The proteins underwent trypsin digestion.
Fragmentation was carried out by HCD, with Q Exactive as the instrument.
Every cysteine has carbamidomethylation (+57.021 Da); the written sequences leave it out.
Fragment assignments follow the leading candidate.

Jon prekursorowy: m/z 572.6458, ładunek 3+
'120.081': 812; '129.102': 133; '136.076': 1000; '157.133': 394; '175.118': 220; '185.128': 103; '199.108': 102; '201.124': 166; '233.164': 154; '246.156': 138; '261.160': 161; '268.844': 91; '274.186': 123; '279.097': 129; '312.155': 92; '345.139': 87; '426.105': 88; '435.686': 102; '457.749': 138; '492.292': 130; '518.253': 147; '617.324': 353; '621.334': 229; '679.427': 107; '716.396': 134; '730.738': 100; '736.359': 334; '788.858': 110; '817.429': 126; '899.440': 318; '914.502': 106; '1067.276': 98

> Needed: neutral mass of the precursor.
Result 1714.916 Da; calc: (m/z − 1.00728) × 3.

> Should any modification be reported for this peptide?
None.

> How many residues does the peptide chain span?
15 residues.

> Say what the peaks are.
- immonium F, 120.081
- a2, 157.133
- y1, 175.118
- b2, 185.128
- internal PT, 199.108
- internal TV, 201.124
- internal LF-CO, 233.164
- internal LF, 261.160
- y2, 274.186
- y8²⁺, 457.749
- y4, 518.253
- y5, 617.324
- y6, 716.396
- y7, 817.429
- y8, 914.502

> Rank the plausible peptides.
1. ALFIDLEPTVVDEVR - 99%

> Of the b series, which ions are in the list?
b2.

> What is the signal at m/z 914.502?
m/z: 914.502 | Ion: y8 | Description: the last 8 residues (PTVVDEVR), charge 1+